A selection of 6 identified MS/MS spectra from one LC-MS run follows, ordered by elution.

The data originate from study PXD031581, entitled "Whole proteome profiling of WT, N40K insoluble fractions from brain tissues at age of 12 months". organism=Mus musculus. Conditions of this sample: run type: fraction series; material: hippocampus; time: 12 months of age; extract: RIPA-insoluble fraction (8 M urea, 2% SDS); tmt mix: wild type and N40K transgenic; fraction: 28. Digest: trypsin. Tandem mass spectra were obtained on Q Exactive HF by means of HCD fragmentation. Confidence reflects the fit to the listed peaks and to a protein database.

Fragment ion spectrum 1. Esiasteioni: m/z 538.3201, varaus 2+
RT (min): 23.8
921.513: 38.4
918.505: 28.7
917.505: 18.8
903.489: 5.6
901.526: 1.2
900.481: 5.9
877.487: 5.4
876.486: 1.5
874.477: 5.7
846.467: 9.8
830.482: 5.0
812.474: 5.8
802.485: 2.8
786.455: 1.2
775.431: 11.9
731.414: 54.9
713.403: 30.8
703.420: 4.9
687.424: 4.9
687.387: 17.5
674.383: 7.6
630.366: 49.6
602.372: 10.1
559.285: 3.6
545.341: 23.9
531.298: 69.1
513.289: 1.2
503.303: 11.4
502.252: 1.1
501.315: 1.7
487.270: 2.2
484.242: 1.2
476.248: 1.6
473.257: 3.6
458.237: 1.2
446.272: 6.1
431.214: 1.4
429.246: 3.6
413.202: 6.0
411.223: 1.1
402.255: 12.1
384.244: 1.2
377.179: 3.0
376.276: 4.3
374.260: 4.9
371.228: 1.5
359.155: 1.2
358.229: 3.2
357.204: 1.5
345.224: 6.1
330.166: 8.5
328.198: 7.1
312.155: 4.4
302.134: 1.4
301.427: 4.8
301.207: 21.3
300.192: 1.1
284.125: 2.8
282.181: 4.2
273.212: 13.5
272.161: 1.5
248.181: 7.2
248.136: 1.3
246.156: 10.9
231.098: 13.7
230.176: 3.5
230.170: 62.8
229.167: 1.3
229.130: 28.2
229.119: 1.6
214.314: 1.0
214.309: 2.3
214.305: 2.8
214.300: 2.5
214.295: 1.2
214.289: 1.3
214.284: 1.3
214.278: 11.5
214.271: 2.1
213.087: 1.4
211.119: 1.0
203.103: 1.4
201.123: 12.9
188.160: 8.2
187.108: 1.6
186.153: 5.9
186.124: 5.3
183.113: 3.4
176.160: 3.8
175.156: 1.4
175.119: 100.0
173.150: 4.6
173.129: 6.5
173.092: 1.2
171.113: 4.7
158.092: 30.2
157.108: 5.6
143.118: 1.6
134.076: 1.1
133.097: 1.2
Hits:
  [TMT6plex]-ATEVTVAR, 0.99
Peak assignments: y(1) +R 175.119 | y(2) +A 246.156 | y(3) +V 345.224 | y(4) +T 446.272 | y(5) +V 545.341 | y(6) +E 674.383 | y(7) +T 775.431 | b(1) +[TMT6plex]-A 301.207 | b(2) +T 402.255 | b(3) +E 531.298 | b(4) +V 630.366 | b(5) +T 731.414 | b(6) +V 830.482 | b(7) +A 901.526 | y(1)-18 157.108 | y(1)-17 158.092 | y(2)-17 229.130 | y(3)-17 328.198 | y(4)-17 429.246 | b(2)-18 384.244 | b(3)-18 513.289 | b(5)-18 713.403 | b(6)-18 812.474 | a(1) 273.212 | a(2) 374.260 | a(3) 503.303 | a(4) 602.372 | a(5) 703.420 | a(6) 802.485 | int. VA-28 143.118 | int. VA 171.113 | int. VT-28 173.129 | int. VT-18 183.113 | int. VT 201.123 | int. TE-28 203.103 | int. TE-18 213.087 | int. EV 229.119 | int. TE 231.098 | int. TVA 272.161 | int. VTV-18 282.181 | int. VTV 300.192 | int. TEV-18 312.155 | int. TEV 330.166 | int. VTVA 371.228 | int. TEVT 431.214 | cleaved tag 230.170

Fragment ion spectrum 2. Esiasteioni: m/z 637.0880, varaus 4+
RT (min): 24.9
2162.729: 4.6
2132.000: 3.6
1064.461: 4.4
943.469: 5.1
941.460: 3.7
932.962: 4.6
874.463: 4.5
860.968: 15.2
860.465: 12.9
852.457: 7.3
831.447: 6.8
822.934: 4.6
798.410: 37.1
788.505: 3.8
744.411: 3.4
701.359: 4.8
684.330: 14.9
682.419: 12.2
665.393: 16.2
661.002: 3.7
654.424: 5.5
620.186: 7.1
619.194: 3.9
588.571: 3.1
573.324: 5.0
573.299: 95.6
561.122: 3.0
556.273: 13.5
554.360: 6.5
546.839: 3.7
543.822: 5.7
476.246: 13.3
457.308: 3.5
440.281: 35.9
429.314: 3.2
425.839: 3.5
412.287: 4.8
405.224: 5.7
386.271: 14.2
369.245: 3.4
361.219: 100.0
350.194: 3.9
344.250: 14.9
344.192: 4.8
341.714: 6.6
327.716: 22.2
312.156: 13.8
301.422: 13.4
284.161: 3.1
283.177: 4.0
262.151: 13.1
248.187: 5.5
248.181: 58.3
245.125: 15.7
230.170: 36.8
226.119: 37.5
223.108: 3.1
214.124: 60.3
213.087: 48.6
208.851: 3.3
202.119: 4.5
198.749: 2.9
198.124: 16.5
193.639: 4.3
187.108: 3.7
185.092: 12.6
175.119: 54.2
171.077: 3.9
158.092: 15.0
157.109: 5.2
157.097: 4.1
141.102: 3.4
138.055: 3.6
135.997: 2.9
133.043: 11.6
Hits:
  [TMT6plex]-RAPQPPARPATC[Carbamidomethyl]AGSPQPDVSR, 0.99
Peak assignments: y(1) +R 175.119 | y(2) +S 262.151 | y(3) +V 361.219 | y(4) +D 476.246 | y(5) +P 573.299 | y(6) +Q 701.359 | y(7) +P 798.410 | b(1) +[TMT6plex]-R 386.271 | b(1)^2 193.639 | b(2) +A 457.308 | b(3) +P 554.360 | b(4) +Q 682.419 | b(4)^2 341.714 | b(15)^2 874.463 | y(1)-18 157.109 | y(1)-17 158.092 | y(2)-17 245.125 | y(3)-17 344.192 | y(5)-17 556.273 | y(6)-17 684.330 | b(2)-17 440.281 | b(4)-17 665.393 | b(8)-17^2 543.822 | a(2) 429.314 | a(4) 654.424 | int. SP-28 157.097 | int. SP 185.092 | int. VS 187.108 | int. PQ-28 198.124 | int. PD 213.087 | int. PQ 226.119 | int. PDV 312.156 | Imm-C(cam) 133.043 | cleaved tag 230.170

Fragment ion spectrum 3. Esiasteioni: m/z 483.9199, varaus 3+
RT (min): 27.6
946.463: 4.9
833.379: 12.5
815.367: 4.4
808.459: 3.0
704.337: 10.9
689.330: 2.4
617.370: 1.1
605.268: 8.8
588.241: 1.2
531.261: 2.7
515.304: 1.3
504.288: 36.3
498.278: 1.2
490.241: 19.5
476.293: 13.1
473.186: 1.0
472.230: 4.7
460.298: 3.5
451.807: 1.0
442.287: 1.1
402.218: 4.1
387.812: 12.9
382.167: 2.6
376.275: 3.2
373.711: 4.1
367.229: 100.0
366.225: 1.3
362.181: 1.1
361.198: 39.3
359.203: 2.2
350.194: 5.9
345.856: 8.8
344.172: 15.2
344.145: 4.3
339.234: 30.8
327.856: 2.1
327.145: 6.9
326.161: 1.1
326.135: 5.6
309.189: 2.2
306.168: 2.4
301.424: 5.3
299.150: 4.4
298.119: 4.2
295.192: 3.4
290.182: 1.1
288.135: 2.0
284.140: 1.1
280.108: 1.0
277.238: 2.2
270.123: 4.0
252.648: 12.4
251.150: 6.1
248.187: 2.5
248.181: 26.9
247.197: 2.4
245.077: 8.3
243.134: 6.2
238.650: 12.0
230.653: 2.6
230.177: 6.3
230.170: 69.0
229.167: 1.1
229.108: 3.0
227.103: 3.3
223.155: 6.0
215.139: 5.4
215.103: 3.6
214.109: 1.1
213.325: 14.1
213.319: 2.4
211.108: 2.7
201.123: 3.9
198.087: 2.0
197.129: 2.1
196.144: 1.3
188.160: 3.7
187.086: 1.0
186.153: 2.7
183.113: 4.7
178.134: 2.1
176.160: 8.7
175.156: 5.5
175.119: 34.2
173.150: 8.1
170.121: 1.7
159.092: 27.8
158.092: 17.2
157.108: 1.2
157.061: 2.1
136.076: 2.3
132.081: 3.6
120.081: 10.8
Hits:
  [TMT6plex]-HHLEVDEWR, 0.99
Peak assignments: y(1) +R 175.119 | y(2) +W 361.198 | y(3) +E 490.241 | y(4) +D 605.268 | y(5) +V 704.337 | y(6) +E 833.379 | y(7) +L 946.463 | b(1) +[TMT6plex]-H 367.229 | b(2) +H 504.288 | b(2)^2 252.648 | b(3) +L 617.370 | b(3)^2 309.189 | b(4)^2 +E 373.711 | y(1)-18 157.108 | y(1)-17 158.092 | y(2)-17 344.172 | y(3)-18 472.230 | y(4)-17 588.241 | y(6)-18 815.367 | a(1) 339.234 | a(2) 476.293 | int. VD 215.103 | int. LE-28 215.139 | int. HL-28 223.155 | int. LE 243.134 | int. DE 245.077 | int. HL 251.150 | int. EVD-18 326.135 | int. EVD 344.145 | int. EVDE 473.186 | Imm-W 159.092 | cleaved tag 230.170

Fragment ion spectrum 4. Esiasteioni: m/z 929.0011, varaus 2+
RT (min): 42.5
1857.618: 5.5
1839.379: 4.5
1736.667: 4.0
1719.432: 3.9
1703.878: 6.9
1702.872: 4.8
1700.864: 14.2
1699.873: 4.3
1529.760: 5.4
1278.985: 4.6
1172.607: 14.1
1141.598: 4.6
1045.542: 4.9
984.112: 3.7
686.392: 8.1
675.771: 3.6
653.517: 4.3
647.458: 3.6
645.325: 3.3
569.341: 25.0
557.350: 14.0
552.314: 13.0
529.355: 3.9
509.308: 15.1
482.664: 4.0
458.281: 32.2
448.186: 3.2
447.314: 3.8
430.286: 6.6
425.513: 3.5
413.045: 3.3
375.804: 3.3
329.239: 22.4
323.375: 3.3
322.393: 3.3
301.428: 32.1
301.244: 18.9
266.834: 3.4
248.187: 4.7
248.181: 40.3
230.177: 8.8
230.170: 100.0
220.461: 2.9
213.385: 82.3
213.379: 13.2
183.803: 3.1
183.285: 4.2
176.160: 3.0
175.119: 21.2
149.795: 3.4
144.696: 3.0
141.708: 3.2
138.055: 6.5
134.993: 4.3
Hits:
  [TMT6plex]-VEVESGGSAAATPPLSR, 0.90
Peak assignments: y(1) +R 175.119 | y(5) 569.341 | b(1) +[TMT6plex]-V 329.239 | b(2) +E 458.281 | b(3) +V 557.350 | b(4) +E 686.392 | b(9) 1045.542 | y(5)-17 552.314 | a(1) 301.244 | a(2) 430.286 | a(3) 529.355 | cleaved tag 230.170

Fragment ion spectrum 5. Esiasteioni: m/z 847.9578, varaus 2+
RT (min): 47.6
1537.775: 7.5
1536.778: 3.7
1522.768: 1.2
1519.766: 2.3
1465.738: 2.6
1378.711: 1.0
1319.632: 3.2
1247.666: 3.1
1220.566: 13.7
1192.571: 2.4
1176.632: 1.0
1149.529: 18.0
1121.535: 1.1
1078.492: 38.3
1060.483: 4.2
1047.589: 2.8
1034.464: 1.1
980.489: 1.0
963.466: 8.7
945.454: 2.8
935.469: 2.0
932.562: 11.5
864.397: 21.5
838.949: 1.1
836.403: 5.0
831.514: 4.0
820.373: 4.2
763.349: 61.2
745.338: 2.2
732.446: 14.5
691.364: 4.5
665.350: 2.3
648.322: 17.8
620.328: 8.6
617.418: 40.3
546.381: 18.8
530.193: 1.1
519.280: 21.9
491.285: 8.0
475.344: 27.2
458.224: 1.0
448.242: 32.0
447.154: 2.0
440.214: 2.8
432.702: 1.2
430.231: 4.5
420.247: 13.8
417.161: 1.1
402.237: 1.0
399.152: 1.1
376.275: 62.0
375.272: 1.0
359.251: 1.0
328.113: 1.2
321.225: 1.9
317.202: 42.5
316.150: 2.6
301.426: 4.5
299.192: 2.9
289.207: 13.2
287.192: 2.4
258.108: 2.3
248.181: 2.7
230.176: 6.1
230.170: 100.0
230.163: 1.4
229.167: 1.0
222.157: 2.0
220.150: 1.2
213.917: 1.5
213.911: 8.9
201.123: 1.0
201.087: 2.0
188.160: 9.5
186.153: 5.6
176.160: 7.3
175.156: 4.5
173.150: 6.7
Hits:
  [TMT6plex]-SMAEDTVDAAVK[TMT6plex], 0.99
Peak assignments: y(1) +K[TMT6plex] 376.275 | y(2) +V 475.344 | y(3) +A 546.381 | y(4) +A 617.418 | y(5) +D 732.446 | y(6) +V 831.514 | y(7) +T 932.562 | y(8) +D 1047.589 | y(9) +E 1176.632 | y(10) +A 1247.666 | y(11) +M 1378.711 | b(1) +[TMT6plex]-S 317.202 | b(2) +M 448.242 | b(3) +A 519.280 | b(4) +E 648.322 | b(5) +D 763.349 | b(6) +T 864.397 | b(7) +V 963.466 | b(8) +D 1078.492 | b(9) +A 1149.529 | b(10) +A 1220.566 | b(11) +V 1319.632 | y(1)-17 359.251 | b(2)-18 430.231 | b(5)-18 745.338 | b(7)-18 945.454 | b(8)-18 1060.483 | a(1) 289.207 | a(2) 420.247 | a(3) 491.285 | a(4) 620.328 | a(6) 836.403 | a(7) 935.469 | a(9) 1121.535 | a(10) 1192.571 | p-18^2 838.949 | int. AE 201.087 | int. TV 201.123 | int. DAA 258.108 | int. DTV 316.150 | int. AEDT 417.161 | int. MAED 447.154 | cleaved tag 230.170

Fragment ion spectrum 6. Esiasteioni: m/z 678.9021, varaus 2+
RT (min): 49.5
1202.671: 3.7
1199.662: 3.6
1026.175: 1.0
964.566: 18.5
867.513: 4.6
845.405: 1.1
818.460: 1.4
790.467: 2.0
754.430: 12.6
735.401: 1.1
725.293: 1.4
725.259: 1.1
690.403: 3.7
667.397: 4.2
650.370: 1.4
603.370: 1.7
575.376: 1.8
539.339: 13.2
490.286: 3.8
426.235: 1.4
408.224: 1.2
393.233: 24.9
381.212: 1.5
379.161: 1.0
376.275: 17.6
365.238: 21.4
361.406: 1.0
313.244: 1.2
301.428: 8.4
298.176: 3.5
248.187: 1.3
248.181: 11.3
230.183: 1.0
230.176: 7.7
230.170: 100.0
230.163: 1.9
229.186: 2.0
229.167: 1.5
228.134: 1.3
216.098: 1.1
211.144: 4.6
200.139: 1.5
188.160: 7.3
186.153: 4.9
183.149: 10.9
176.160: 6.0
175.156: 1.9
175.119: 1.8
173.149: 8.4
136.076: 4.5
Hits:
  [TMT6plex]-YPLSQYK[TMT6plex], 0.99
Peak assignments: y(1) +K[TMT6plex] 376.275 | y(2) +Y 539.339 | y(3) +Q 667.397 | y(4) +S 754.430 | y(5) +L 867.513 | y(6) +P 964.566 | b(1) +[TMT6plex]-Y 393.233 | b(2) +P 490.286 | b(3) +L 603.370 | b(4) +S 690.403 | b(5) +Q 818.460 | y(3)-17 650.370 | a(1) 365.238 | a(3) 575.376 | a(5) 790.467 | int. PLS 298.176 | int. SQY 379.161 | int. PLSQ 426.235 | Imm-Y 136.076 | cleaved tag 230.170